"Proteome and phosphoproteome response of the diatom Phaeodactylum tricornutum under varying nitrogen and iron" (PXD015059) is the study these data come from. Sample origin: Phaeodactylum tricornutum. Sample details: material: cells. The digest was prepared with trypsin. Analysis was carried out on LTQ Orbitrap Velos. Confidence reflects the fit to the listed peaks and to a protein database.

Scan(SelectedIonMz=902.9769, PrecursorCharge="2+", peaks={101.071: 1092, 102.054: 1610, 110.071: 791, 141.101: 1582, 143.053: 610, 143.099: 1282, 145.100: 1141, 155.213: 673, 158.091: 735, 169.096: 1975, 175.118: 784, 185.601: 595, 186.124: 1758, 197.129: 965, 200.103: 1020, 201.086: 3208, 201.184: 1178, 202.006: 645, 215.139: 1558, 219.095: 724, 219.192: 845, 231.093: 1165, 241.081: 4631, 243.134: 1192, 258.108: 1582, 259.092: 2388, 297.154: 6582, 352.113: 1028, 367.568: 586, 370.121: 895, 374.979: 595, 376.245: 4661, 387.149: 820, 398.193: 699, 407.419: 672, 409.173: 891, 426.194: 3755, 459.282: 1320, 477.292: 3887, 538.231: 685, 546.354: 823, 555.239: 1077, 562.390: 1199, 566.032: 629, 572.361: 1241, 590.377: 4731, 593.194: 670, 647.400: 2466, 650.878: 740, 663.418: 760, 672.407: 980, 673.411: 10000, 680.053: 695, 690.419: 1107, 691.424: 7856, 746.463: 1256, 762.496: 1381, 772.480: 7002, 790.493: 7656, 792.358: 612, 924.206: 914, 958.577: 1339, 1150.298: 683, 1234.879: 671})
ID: [iTRAQ8plex]-ATLTVPAQEEEIEA, confident, 99%
Mods: an iTRAQ 8-plex tag on the N-terminus
Chemical formula: C71[13C]7H129N18[15N]O29
Mass error: -0.9 ppm
Bond coverage: 7 of 13
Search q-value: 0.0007
Protein's organism: Phaeodactylum tricornutum
Measured neutral mass: 1803.939 Da
Order not fixed by the main ion series: P6-A7, Q8-I12, E13-A14
Explained peaks: 673.411 b4-H2O, 691.424 b4, 790.493 b5, 772.480 b5-H2O, 297.154 int(PAQ), 590.377 b3, 376.245 b1, 241.081 int(EE-H2O), 477.292 b2, 426.194 int(PAQE), 201.086 y2-H2O, 259.092 int(EE), 169.096 int(PA), 102.054 immonium E, 141.101 int(PA-CO), 258.108 int(QE), 762.496 a5, 958.577 b7, 459.282 b2-H2O, 572.361 b3-H2O, 231.093 int(EE-CO), 101.071 immonium Q, 555.239 int(PAQEE), 387.149 int(QEE), 219.095 y2